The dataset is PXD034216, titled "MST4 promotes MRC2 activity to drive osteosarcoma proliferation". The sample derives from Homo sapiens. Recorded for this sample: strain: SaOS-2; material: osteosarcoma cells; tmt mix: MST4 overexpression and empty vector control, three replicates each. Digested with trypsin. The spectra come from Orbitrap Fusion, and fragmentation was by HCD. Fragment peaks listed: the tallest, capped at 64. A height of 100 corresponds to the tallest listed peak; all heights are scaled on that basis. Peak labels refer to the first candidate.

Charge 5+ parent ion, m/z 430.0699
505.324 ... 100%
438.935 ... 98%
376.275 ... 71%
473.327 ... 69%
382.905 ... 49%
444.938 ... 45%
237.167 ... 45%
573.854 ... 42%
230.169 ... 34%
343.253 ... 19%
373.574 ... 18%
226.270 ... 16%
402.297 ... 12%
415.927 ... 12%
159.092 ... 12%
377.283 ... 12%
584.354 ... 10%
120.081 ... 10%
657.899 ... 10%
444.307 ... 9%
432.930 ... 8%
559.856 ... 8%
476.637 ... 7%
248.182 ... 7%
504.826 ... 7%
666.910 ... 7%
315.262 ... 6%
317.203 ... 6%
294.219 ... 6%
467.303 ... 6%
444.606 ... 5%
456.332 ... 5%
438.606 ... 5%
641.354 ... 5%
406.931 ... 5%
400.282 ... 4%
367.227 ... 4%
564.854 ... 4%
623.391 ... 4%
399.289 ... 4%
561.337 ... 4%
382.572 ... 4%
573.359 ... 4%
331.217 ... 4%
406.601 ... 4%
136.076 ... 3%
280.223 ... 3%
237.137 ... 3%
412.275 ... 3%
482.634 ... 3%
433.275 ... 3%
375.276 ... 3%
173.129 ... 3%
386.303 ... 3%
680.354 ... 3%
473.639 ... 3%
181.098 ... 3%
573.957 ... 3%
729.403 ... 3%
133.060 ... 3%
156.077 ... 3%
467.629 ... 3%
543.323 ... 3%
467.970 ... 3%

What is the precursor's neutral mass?
2145.313 Da, i.e. (m/z − 1.00728) × 5.

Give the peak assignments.
y1 +K(tmt) (376.275) | y2 +P (473.327) | y2++ (237.167) | b1++ +(tmt)-K(tmt) (294.219) | b3++ +PL (399.289) | b5++ +PD (505.324) | b6++ +H (573.854) | b6+++ (382.905) | b7++ +V (623.391) | b7+++ (415.927) | b8+++ +S (444.938) | b9+++ +I (482.634) | y3-H2O (584.354) | b6-H2O++ (564.854) | b8-H2O++ (657.899) | tag ion (230.169)

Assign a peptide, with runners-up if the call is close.
(tmt)-K(tmt)PLPDHVSIVEPK(tmt)
Estimated probability: 0.99
Close rivals: nothing close